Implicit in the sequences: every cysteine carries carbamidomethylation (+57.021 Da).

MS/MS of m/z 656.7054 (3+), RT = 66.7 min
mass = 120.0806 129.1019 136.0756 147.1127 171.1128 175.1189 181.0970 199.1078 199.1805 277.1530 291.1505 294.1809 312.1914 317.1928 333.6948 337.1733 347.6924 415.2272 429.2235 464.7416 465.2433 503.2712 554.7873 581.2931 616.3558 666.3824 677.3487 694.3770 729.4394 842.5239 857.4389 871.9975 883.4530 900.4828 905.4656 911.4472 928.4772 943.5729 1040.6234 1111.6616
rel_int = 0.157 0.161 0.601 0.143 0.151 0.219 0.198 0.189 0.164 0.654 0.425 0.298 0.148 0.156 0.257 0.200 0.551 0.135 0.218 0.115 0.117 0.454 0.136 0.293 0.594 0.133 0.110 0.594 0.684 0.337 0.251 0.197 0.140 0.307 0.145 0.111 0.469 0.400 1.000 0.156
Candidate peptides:
1) (carb)-RHPFLYAPTILLWAAR | secure
Chemical formula: C95H142N26O20
Precursor error: +2.5 ppm
Protein's organism: Homo sapiens
Fragment annotation: 120.0806 is imm. F, 136.0756 is imm. Y, 171.1128 is PT-CO internal, 175.1189 is y1, 181.0970 is PT-H2O internal, 199.1078 is PT internal, 277.1530 is LY internal, 291.1505 is b4++, 294.1809 is PTI-H2O internal, 312.1914 is PTI internal, 317.1928 is y3, 337.1733 is b2, 347.6924 is b5++, 429.2235 is b6++, 464.7416 is b7++, 465.2433 is b7++ isotope, 503.2712 is y4, 554.7873 is b9-H2O++, 581.2931 is b4, 616.3558 is y5, 666.3824 is a5, 677.3487 is b5-NH3, 694.3770 is b5, 729.4394 is y6, 842.5239 is y7, 857.4389 is b6, 900.4828 is a7, 911.4472 is b7-NH3, 928.4772 is b7, 943.5729 is y8, 1040.6234 is y9, 1111.6616 is y10

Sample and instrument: The specimen is from Homo sapiens. Experimental condition: clinical group: histologically normal; time: fetal; material: testis; extract: basic reversed-phase peptide fractionation; method: basic reversed-phase fractionation, LTQ Orbitrap Elite; fraction: 05. The peptides result from digestion with trypsin. Method used for fragmentation: HCD.